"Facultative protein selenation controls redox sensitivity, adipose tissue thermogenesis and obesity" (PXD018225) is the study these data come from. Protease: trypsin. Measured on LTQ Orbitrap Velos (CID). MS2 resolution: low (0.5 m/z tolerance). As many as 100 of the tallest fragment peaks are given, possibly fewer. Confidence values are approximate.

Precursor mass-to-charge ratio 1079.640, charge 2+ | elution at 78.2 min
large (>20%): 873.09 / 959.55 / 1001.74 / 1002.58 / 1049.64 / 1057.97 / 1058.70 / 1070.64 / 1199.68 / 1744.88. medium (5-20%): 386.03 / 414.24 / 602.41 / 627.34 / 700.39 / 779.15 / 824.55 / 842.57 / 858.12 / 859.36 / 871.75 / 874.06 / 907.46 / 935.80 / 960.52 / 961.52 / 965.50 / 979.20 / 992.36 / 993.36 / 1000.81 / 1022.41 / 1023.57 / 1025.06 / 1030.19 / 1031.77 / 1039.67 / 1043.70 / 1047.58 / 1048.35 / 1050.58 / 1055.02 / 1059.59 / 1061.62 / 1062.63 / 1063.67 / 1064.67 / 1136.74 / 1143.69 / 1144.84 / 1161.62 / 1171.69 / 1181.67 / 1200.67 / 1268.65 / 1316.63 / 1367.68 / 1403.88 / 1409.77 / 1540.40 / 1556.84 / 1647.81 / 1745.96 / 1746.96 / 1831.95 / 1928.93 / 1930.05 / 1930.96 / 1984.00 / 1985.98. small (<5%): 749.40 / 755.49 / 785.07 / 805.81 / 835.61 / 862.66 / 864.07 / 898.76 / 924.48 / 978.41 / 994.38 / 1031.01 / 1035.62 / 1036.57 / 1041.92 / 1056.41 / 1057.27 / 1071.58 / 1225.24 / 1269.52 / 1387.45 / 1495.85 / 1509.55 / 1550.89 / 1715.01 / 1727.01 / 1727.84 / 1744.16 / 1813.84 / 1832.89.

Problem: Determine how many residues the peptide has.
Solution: Residue count: 15.

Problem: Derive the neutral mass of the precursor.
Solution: The expression (m/z − 1.00728) × 2 evaluates to 2157.265 Da.

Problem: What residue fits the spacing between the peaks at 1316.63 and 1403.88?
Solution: Between the peaks lies a gap of 87.25, matching serine (S), for which the residue mass is 87.03.

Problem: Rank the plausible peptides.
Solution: [TMT6plex]-PSPPFSK[TMT6plex]PLFWAGLR (99%)

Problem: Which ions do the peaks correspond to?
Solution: 602.41 -> y5 | 749.40 -> y6 +F | 959.55 -> y8 +PL | 1316.63 -> y9 +K[TMT6plex] | 1403.88 -> y10 +S | 1550.89 -> y11 +F | 1647.81 -> y12 +P | 1744.88 -> y13 +P | 873.09 -> y13^2+ | 1831.95 -> y14 +S | 414.24 -> b2 +[TMT6plex]-PS | 755.49 -> b5 +PPF | 842.57 -> b6 +S | 1199.68 -> b7 +K[TMT6plex] | 1409.77 -> b9 +PL | 1556.84 -> b10 +F | 1984.00 -> b14 | 1727.01 -> y13-18 | 1181.67 -> b7-18 | 1171.69 -> a7 | 1268.65 -> a8 | 1715.01 -> a11 | 1070.64 -> parent-18^2+ | 960.52 -> y8 isotope | 1200.67 -> b7 isotope | 1727.84 -> y13-18 isotope | 1745.96 -> y13 isotope | 1832.89 -> y14 isotope

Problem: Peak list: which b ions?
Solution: b2, b5, b6, b7, b9, b10 and b14.

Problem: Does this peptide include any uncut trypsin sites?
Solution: None were missed.